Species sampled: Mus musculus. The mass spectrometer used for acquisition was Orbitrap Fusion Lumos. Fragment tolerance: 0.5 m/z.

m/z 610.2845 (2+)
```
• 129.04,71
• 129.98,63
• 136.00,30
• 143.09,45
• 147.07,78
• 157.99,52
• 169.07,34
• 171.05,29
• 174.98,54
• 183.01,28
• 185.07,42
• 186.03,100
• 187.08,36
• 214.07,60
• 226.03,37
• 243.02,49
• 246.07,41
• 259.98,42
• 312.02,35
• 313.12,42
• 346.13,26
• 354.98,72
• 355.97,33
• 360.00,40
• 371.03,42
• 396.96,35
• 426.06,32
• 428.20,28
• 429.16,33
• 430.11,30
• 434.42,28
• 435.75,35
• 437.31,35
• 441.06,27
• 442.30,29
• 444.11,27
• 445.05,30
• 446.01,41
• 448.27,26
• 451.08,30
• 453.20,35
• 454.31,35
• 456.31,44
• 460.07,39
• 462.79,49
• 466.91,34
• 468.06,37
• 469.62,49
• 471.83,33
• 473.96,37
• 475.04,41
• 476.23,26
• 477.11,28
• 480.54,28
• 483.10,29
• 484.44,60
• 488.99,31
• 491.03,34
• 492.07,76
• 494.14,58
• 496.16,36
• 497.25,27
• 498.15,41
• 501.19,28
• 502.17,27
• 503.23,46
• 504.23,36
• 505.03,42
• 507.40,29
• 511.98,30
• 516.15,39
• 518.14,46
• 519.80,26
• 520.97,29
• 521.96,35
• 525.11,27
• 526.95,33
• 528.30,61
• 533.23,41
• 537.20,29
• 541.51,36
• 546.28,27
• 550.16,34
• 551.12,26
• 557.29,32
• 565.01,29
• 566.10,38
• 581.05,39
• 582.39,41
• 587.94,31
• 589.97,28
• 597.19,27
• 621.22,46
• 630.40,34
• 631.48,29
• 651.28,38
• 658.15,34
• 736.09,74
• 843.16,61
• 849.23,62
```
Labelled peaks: 147.07 y1, 849.23 y7, 546.28 y9²⁺, 597.19 b4-NH3, 214.07 a2, 537.20 b9²⁺ or y9-H2O²⁺
Best match: KLEY[Phospho]DSGSLK
Reliability: 0.90
PTMs: phosphorylation on Y4 | Chemical formula: C50H83N12O21P | Monoisotopic mass: 1218.5533 Da | Precursor mass error: +0.9 ppm | Explained intensity: 7% | Bonds covered: 3 of 9 | Taxon: Mus musculus | Neutral mass: 1218.554 Da | Residues whose order the peaks leave open: L2-E3, Y4-L9